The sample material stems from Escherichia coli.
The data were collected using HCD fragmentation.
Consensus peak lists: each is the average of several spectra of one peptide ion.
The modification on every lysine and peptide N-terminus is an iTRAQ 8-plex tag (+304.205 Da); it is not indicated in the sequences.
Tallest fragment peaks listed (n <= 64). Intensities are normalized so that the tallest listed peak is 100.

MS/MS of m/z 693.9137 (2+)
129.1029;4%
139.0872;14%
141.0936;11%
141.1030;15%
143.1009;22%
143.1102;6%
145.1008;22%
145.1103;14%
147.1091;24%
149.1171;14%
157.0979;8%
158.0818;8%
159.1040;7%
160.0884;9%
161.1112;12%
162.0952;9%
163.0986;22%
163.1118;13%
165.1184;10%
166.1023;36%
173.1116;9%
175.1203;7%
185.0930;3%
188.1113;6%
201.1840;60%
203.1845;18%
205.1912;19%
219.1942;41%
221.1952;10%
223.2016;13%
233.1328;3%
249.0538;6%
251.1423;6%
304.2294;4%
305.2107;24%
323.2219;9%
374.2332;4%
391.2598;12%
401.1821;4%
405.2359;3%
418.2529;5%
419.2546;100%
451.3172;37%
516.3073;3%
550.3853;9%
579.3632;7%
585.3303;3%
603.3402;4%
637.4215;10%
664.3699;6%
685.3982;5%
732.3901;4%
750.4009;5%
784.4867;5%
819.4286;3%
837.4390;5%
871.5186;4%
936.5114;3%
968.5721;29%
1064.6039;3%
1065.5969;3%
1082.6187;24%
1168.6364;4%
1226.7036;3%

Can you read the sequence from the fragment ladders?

Given a precursor m/z of 693.9137 and a charge of 2+, the neutral mass equals 1385.813 Da.

Reading the y ions from the C-terminus, with water plus a proton (19.018) as the start:
y1 451.3172: +432.2994 = K(+304.21)
y2 550.3853: +99.0681 = V
y3 637.4215: +87.0362 = S
y4 784.4867: +147.0652 = F
y5 871.5186: +87.0319 = S
y6 968.5721: +97.0535 = P
From the final y ion to the full peptide (MH+): 418.25 = N with the terminal +304.21

b series (read from the N-terminus; start 1.007, a proton):
b1 419.2546: +418.2473 = N with the terminal +304.21
b2 516.3073: +97.0527 = P
b3 603.3402: +87.0329 = S
b4 750.4009: +147.0607 = F
b5 837.4390: +87.0381 = S
b6 936.5114: +99.0724 = V
Between the last b ion and the whole peptide (MH+ - H2O): 432.30 = K(+304.21)

NPSFSVK matches; calculated mass 1385.813 Da.

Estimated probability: 0.99
Peak assignments: {"305.21": "cleaved tag", "391.26": "a1", "419.25": "b1", "451.32": "y1", "516.31": "b2", "550.39": "y2", "585.33": "b3-18", "603.34": "b3", "637.42": "y3", "685.40": "precursor-17(2+)", "732.39": "b4-18", "750.40": "b4", "784.49": "y4", "819.43": "b5-18", "837.44": "b5", "871.52": "y5", "936.51": "b6", "968.57": "y6"}